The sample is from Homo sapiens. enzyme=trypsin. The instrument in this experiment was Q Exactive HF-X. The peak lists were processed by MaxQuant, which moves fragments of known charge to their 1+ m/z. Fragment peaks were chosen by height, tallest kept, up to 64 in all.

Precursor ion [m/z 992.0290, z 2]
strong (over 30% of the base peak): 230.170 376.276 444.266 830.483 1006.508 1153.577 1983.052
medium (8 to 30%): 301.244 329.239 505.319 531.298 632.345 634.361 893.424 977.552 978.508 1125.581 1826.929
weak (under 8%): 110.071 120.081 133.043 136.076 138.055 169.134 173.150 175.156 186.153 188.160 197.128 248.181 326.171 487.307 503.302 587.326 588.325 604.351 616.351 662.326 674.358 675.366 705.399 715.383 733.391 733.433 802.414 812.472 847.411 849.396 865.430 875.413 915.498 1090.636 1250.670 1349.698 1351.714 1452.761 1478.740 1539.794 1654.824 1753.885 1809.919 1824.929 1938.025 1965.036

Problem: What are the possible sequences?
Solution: [+229.1629]-VDSTTC[+57.0215]LFPVEEK[+229.1629] (confidence 99%)

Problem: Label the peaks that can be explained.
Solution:
- 120.081: Imm-F
- 133.043: Imm-C(cam)
- 169.134: int(PV-CO)
- 197.128: int(PV)
- 230.170: tag ion
- 301.244: a1
- 326.171: int(PVE)
- 329.239: b1
- 376.276: y1
- 444.266: b2
- 487.307: y2-H2O
- 503.302: a3
- 505.319: y2
- 531.298: b3
- 604.351: a4
- 616.351: y3-H2O
- 632.345: b4
- 634.361: y3
- 705.399: a5
- 715.383: b5-H2O
- 733.391: b5
- 733.433: y4
- 812.472: y5-H2O
- 830.483: y5
- 865.430: a6
- 875.413: b6-H2O
- 893.424: b6
- 977.552: y6
- 978.508: a7
- 1006.508: b7
- 1090.636: y7
- 1125.581: a8
- 1153.577: b8
- 1250.670: y8
- 1349.698: b10
- 1351.714: y9
- 1452.761: y10
- 1478.740: b11
- 1539.794: y11
- 1654.824: y12
- 1983.052: precursor